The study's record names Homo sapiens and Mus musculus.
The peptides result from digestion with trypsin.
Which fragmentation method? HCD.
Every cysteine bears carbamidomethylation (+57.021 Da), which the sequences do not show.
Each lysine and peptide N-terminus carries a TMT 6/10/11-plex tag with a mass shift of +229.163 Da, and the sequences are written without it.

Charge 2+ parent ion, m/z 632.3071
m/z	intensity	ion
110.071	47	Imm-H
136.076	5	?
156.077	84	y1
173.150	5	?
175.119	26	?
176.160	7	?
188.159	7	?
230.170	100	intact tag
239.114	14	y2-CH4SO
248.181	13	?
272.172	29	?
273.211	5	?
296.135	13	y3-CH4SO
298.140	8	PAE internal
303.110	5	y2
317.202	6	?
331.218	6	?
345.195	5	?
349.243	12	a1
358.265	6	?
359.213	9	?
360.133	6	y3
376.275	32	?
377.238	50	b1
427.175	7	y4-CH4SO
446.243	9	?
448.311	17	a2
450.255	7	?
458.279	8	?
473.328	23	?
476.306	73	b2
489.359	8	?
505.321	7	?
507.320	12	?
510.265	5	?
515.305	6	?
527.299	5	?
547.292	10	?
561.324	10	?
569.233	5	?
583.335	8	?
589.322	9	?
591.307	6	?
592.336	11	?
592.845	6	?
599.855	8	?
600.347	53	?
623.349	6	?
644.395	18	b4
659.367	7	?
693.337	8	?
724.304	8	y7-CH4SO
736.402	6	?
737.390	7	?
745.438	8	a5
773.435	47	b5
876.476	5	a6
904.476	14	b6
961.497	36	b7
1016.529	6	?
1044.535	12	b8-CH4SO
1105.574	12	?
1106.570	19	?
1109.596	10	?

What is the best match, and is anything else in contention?
FVPAEMGM[+15.9949]H - 99%

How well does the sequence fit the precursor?
The deviation from the calculated m/z of 632.3068 is +0.5 ppm.

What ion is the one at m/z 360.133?
Peak m/z 360.133 -> y3: the last 3 residues (GMH), charge 1+.

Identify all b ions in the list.
b1, b2, b4, b5, b6 and b7.